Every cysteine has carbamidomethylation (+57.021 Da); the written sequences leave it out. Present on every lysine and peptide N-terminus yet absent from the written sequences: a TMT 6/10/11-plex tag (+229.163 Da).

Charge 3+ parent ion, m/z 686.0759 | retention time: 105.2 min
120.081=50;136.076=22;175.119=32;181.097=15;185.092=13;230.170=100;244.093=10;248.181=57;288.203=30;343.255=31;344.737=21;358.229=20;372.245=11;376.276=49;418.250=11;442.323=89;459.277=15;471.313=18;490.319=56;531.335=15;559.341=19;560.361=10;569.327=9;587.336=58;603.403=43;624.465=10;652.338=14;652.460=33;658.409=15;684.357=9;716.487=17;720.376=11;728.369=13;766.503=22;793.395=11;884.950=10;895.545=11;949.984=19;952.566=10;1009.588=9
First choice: LVPINEGGTTELLNK
Est. probability: 99%
Mods: only the fixed ones
Elemental formula: C86[13C]8H160N20[15N]2O28
Calculated mass: 2055.1982 Da
Error: +3.8 ppm
Matched intensity: 48%
Bond coverage: 11 of 14
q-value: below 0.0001
From protein: Leucine zipper transcription factor-like protein 1 (Lztfl1, Q9JHQ5)
Position in protein: 138-152
Taxon: Mus musculus
Order not fixed by the main ion series: P3-I4, T9-E11
Matched peaks: 230.170 tag ion | 442.323 b2 | 490.319 y2 | 376.276 y1 | 603.403 y3 | 652.460 b4 | 343.255 b1 | 766.503 b5 | 716.487 y4 | 895.545 b6 | 624.465 a4 | 952.566 b7 | 244.093 internal EGG | 1009.588 b8

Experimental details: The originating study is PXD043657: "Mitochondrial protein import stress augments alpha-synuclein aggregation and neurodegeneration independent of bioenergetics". The sample was sourced from Mus musculus. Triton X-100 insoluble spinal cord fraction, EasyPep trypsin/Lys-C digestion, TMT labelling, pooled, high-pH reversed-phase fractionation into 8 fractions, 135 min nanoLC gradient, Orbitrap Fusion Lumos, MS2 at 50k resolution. Sample details: material: spinal cord, Triton X-100 insoluble fraction; extract: 0.5% Triton X-100 insoluble fraction. Proteins were proteolysed with trypsin. Acquired on Orbitrap Fusion Lumos.